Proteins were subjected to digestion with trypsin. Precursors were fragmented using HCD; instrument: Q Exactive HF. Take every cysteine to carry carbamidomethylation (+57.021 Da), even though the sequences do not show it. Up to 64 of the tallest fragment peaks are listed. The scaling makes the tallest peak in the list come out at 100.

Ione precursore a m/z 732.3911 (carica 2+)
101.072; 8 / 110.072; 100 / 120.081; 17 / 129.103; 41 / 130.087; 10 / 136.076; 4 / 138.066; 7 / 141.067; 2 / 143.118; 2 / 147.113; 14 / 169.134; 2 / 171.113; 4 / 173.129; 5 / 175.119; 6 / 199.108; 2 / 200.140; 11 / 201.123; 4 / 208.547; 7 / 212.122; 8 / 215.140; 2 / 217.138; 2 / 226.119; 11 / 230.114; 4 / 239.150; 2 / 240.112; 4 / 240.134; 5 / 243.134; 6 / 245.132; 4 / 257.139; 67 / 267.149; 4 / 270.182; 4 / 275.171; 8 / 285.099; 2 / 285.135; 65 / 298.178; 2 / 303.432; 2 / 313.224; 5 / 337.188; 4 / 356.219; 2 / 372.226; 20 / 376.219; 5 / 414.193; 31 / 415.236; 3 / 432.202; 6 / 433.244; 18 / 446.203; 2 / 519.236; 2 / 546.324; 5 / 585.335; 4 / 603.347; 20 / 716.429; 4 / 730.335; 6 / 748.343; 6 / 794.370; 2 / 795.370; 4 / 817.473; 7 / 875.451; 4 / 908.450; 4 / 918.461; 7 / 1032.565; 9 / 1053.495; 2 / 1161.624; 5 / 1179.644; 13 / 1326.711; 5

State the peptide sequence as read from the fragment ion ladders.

The neutral mass is 1462.768 Da for the 2+ precursor at m/z 732.3911.

We read the y series from the C-terminus, starting from water plus a proton (19.018):
y1 147.113: +128.095 = K
y2 275.171: +128.058 = Q
y3 376.219: +101.048 = T
y4 433.244: +57.025 = G
y5 546.324: +113.080 = L/I
y6 603.347: +57.023 = G
y7 716.429: +113.082 = L/I
y8 817.473: +101.044 = T
y10 1032.565: +215.092 = a gap that could be N + T, or Q + S
y11 1179.644: +147.079 = F
y12 1326.711: +147.067 = F
Subtract the last y ion from the whole peptide (MH+): 137.06 = H

b ladder from the N-terminus, baseline proton = 1.007:
b2 285.135: +284.128 = a gap that could be F + H
b3 432.202: +147.067 = F
b4 519.236: +87.034 = S
b6 748.343: +229.107 = a gap that could be Q + T
b8 918.461: +170.118 = a gap that could be A + V, or G + L/I

Between the cleavages of b 519.236 and y 817.473, by the precursor mass: 128.07 = Q

Record: peptide HFFSQTLGLGTQK, matched; mass 1462.757 Da, calculated. These steps cannot tell L from I.

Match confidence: confident
Fragment matches: 110.072 H immonium, 257.139 a2, 285.135 b2, 129.103 y1-H2O, 414.193 b3-H2O, 603.347 y6, 433.244 y4, 120.081 F immonium, 147.113 y1, 1179.644 y11, 130.087 y1-NH3, 1032.565 y10, 101.072 Q immonium, 275.171 y2, 918.461 b8, 817.473 y8, 432.202 b3, 730.335 b6-H2O, 748.343 b6, 376.219 y3, 1326.711 y12, 1161.624 y11-H2O, 546.324 y5, 716.429 y7, 171.113 internal LG, 230.114 internal QT, 585.335 y6-H2O, 415.236 y4-H2O, 143.118 internal LG-CO, 215.140 internal TL, 519.236 b4